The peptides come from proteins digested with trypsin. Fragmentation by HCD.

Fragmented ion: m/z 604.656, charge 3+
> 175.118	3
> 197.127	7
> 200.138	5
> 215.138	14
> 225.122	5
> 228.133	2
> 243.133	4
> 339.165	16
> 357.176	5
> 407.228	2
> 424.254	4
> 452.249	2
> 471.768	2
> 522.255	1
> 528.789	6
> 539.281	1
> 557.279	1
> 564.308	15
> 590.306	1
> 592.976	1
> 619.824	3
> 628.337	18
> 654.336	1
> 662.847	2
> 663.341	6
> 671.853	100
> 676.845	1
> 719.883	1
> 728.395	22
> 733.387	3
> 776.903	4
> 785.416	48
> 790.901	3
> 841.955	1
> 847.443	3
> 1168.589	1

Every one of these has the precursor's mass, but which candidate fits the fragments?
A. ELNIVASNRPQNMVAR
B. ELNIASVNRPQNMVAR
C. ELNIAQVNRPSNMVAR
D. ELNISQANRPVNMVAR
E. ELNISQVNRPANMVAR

D, sequence ELNISQANRPVNMVAR.

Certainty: 99%
Ions assigned: 175.118 (y1), 590.306 (y5), 471.768 (y8++), 528.789 (y9++), 564.308 (y10++), 628.337 (y11++), 671.853 (y12++), 728.395 (y13++), 785.416 (y14++), 841.955 (y15++), 243.133 (b2), 357.176 (b3), 619.824 (y11-NH3++), 662.847 (y12-H2O++), 663.341 (y12-NH3++), 719.883 (y13-NH3++), 776.903 (y14-NH3++), 225.122 (b2-H2O), 339.165 (b3-H2O), 452.249 (b4-H2O), 539.281 (b5-H2O), 215.138 (a2), 197.127 (int(PV)), 200.138 (int(LN-CO)), 228.133 (int(LN))